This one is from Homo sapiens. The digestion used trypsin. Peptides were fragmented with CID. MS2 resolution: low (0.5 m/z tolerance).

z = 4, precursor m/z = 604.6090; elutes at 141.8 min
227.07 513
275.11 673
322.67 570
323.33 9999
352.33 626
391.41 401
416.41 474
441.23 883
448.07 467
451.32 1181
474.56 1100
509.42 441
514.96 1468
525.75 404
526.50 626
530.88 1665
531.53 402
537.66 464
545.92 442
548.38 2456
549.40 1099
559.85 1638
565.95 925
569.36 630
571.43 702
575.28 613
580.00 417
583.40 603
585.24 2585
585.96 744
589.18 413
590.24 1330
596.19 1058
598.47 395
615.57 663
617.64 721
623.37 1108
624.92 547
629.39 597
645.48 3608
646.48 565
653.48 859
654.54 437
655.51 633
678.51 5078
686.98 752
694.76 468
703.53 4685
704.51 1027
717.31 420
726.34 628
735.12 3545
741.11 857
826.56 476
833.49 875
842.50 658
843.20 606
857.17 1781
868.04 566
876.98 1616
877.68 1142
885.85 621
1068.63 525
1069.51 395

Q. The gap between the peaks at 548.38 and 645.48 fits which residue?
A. The observed gap, 97.10, agrees with the residue mass of proline (P), 97.05.

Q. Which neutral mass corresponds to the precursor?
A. 2414.407 Da, where the mass equals 4 times (m/z − 1.00728).

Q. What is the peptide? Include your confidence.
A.
1) [+304.2071]-GLDIPEVDLVIQSSPPK[+304.2071] (very strong)

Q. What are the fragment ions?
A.
ion	m/z
y3^2+	323.33
y1	451.32
y6^2+	474.56
b7^2+	514.96
y7^2+	530.88
y2	548.38
y2 M+1	549.40
b3	590.24
y3	645.48
y3 M+1	646.48
b10^2+	678.51
b4	703.53
b4 M+1	704.51
b11^2+	735.12
b13-18^2+	833.49
b13^2+	842.50
y13^2+	857.17
b14-18^2+	876.98

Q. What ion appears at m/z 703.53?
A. m/z 703.53 represents b4, namely the first 4 residues (GLDI), charge 1+.

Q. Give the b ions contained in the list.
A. b3, b4, b7, b10, b11 and b13.

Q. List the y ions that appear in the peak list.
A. y1, y2, y3, y6, y7 and y13.

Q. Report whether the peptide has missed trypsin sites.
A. No missed cleavages.